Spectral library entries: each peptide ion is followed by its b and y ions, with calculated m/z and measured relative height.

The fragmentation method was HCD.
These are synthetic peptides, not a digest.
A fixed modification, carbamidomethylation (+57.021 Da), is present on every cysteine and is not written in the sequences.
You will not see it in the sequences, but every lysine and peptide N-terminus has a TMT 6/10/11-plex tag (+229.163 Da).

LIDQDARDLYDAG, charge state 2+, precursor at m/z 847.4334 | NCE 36
147.076|4 = y2
262.103|2 = y3
343.254|75 = b1
456.338|35 = b2
521.298|10 = b7^2+
571.365|79 = b3
578.812|40 = b8^2+
635.354|5 = b9^2+
699.424|12 = b4
716.885|8 = b10^2+
774.399|69 = b11^2+
809.379|6 = y7
809.917|10 = b12^2+
814.451|92 = b5
880.416|100 = y8
885.488|11 = b6
1123.501|25 = y10
1238.528|11 = y11
1351.612|13 = y12

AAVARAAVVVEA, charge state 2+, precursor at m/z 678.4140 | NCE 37
219.098|6 = y2
301.207|25 = b1
318.166|7 = y3
372.244|12 = b2
385.248|4 = b6^2+
420.766|15 = b7^2+
470.301|37 = b8^2+
471.313|15 = b3
519.835|100 = b9^2+
542.350|5 = b4
569.369|89 = b10^2+
587.340|3 = y6
633.890|99 = b11^2+
840.525|3 = b7
885.515|8 = y9
939.594|15 = b8
984.584|9 = y10
1038.662|17 = b9
1055.621|19 = y11
1137.731|7 = b10

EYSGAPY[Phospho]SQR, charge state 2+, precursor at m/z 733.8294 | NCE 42
175.119|76 = y1
303.178|14 = y2
359.213|81 = b1
365.650|2 = y5^2+
390.210|11 = y3
522.276|29 = b2
609.308|24 = b3
666.330|67 = b4
730.292|30 = y5
737.367|100 = b5
801.329|11 = y6
834.419|5 = b6
858.351|18 = y7
945.383|16 = y8
1077.449|5 = b7
1108.446|16 = y9
1164.481|1 = b8

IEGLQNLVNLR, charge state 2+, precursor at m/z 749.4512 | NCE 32
175.119|47 = y1
288.203|9 = y2
343.254|62 = b1
402.246|13 = y3
472.297|62 = b2
485.296|6 = y8^2+
501.314|10 = y4
529.318|21 = b3
614.398|16 = y5
642.402|32 = b4
728.441|22 = y6
770.461|33 = b5
856.500|25 = y7
884.504|59 = b6
969.584|16 = y8
997.588|42 = b7
1026.605|74 = y9
1096.656|37 = b8
1155.648|100 = y10
1210.699|23 = b9
1323.783|21 = b10

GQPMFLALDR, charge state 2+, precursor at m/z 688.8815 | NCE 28
175.119|100 = y1
287.192|14 = b1
290.146|3 = y2
403.230|3 = y3
415.250|61 = b2
474.267|6 = y4
587.351|5 = y5
643.344|14 = b4
734.420|3 = y6
790.412|16 = b5
903.496|12 = b6
962.513|41 = y8
974.533|15 = b7
1087.617|6 = b8
1090.571|6 = y9
1202.644|49 = b9

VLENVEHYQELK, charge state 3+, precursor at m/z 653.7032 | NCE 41
329.239|25 = b1
376.276|43 = y1
442.323|24 = b2
489.360|38 = y2
523.795|4 = y6^2+
525.793|25 = b7^2+
571.365|40 = b3
607.324|4 = b8^2+
618.402|31 = y3
671.354|3 = b9^2+
685.408|100 = b4
735.875|2 = b10^2+
746.461|33 = y4
784.477|45 = b5
909.524|28 = y5
913.519|74 = b6
1046.583|4 = y6
1050.578|3 = b7
1175.626|2 = y7

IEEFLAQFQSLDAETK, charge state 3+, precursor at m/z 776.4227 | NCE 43
343.254|24 = b1
376.276|51 = y1
472.297|22 = b2
477.323|55 = y2
601.339|63 = b3
606.366|27 = y3
677.403|30 = y4
748.408|100 = b4
792.430|29 = y5
861.492|61 = b5
905.514|9 = y6
932.529|34 = b6
992.546|11 = y7
1060.588|16 = b7

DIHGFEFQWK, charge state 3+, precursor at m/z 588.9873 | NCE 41
298.174|87 = b3^2+
326.684|100 = b4^2+
345.197|53 = b1
376.276|57 = y1
400.219|17 = b5^2+
458.281|74 = b2
464.740|31 = b6^2+
538.274|3 = b7^2+
562.355|59 = y2
595.340|23 = b3
652.362|27 = b4
690.414|14 = y3
799.430|7 = b5
837.482|9 = y4
928.473|6 = b6
966.525|3 = y5
1075.541|1 = b7

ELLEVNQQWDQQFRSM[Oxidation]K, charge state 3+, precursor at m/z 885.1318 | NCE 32
359.213|80 = b1
376.276|40 = y1
472.297|60 = b2
585.319|80 = y7^2+
714.424|100 = b4
813.492|60 = b5
927.535|20 = b6
970.486|20 = y13^2+
1035.007|20 = y14^2+
1055.593|20 = b7
1183.652|20 = b8
1484.758|40 = b10

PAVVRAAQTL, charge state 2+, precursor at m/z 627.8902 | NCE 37
132.102|30 = y1
233.150|51 = y2
361.208|7 = y3
376.753|44 = b5^2+
398.260|49 = b2
412.271|14 = b6^2+
447.790|18 = b7^2+
497.328|100 = b3
511.819|52 = b8^2+
562.343|46 = b9^2+
596.397|53 = b4
659.383|14 = y6
758.452|17 = y7
857.520|32 = y8
928.557|40 = y9
1022.631|11 = b8

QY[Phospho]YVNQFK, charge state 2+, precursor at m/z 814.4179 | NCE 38
358.229|96 = b1
376.276|100 = y1
523.344|62 = y2
601.258|52 = b2
651.403|29 = y3
764.322|56 = b3
765.446|82 = y4
863.390|40 = b4
977.433|30 = b5
1027.577|19 = y6
1105.492|22 = b6
1252.560|13 = b7
1270.607|16 = y7

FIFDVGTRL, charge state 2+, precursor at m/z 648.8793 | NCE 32
288.203|1 = y2
377.239|18 = b1
446.272|3 = y4
490.323|12 = b2
545.341|100 = y5
583.332|16 = b8^2+
637.391|5 = b3
660.367|3 = y6
752.418|71 = b4
807.436|6 = y7
851.486|6 = b5
908.508|4 = b6
920.520|6 = y8
1009.556|2 = b7

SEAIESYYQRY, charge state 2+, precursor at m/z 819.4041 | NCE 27
182.081|4 = y1
317.202|33 = b1
338.182|9 = y2
446.245|63 = b2
466.241|10 = y3
517.282|51 = b3
629.304|11 = y4
630.366|57 = b4
728.867|97 = b10^2+
759.409|100 = b5
792.367|16 = y5
846.441|55 = b6
879.400|84 = y6
1008.442|36 = y7
1009.504|67 = b7
1121.526|23 = y8
1172.567|37 = b8
1192.563|45 = y9
1300.626|14 = b9